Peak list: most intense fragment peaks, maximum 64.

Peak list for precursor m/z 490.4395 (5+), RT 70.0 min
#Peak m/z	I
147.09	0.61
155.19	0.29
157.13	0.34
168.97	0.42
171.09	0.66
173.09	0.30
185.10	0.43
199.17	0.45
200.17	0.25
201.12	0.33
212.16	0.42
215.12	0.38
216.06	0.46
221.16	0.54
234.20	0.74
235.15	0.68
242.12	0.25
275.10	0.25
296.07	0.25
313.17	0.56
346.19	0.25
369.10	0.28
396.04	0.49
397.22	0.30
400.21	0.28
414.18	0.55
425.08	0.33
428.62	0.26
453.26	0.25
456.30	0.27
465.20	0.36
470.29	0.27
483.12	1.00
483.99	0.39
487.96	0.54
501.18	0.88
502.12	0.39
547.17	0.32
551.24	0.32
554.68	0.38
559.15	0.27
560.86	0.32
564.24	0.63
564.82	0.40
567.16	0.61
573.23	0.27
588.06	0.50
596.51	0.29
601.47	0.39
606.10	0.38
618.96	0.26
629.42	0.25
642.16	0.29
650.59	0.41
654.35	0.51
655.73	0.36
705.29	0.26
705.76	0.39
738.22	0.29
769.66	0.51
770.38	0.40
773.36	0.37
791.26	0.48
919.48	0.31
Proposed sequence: TPNTSPAELKDM(+15.99)VEKHSDFASK
Estimated confidence: 0.99
Mods: oxidation on M12 | Error: -1.1 ppm | Residues whose order the peaks leave open: T1-P2, P6-E8, D11-E14, D18-A20
Matched peaks:
147.09: y1
171.09: a2
199.17: b2
234.20: y2
296.07: b3-17
313.17: b3
414.18: b4
456.30: b9^2
501.18: b5
502.12: b5+i
551.24: y14^3
567.16: y5
654.35: y6
705.76: y12^2
769.66: y13^2
791.26: y7
919.48: y8

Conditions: The analysed material came from Mus musculus. The digest was prepared with trypsin. Fragment m/z values are accurate only to about 0.5.